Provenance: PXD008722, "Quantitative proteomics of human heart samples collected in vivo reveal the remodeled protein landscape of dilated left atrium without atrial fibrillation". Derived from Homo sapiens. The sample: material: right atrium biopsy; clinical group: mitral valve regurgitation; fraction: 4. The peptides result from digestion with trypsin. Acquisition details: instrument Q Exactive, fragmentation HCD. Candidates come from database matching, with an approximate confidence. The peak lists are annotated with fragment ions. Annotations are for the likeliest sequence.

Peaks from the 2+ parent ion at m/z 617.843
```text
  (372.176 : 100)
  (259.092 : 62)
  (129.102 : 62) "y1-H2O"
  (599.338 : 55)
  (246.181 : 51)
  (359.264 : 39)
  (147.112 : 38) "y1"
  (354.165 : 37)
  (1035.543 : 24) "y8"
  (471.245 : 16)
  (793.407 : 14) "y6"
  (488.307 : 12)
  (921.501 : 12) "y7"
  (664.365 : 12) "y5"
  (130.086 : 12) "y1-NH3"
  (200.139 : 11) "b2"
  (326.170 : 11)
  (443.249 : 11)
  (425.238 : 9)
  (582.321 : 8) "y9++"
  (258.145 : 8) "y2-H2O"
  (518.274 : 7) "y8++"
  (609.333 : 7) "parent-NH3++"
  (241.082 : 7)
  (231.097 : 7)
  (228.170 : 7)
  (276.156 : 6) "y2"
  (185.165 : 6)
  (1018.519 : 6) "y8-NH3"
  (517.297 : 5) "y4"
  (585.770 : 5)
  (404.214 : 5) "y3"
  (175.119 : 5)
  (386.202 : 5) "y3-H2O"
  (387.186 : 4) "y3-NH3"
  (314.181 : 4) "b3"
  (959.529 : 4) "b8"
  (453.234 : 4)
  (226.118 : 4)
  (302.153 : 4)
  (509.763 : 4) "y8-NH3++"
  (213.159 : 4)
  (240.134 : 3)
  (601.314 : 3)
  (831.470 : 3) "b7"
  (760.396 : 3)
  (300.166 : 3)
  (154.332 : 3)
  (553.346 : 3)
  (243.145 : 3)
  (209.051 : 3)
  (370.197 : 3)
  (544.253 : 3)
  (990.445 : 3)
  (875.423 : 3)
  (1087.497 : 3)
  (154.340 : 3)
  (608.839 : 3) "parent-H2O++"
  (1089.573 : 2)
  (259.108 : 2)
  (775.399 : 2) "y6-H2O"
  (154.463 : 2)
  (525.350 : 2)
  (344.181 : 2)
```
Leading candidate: AKNKEFLQEK (secure)
Modifications: none
Theoretical neutral mass: 1233.6717 Da
Organism: Homo sapiens
Measured neutral mass: 1233.671 Da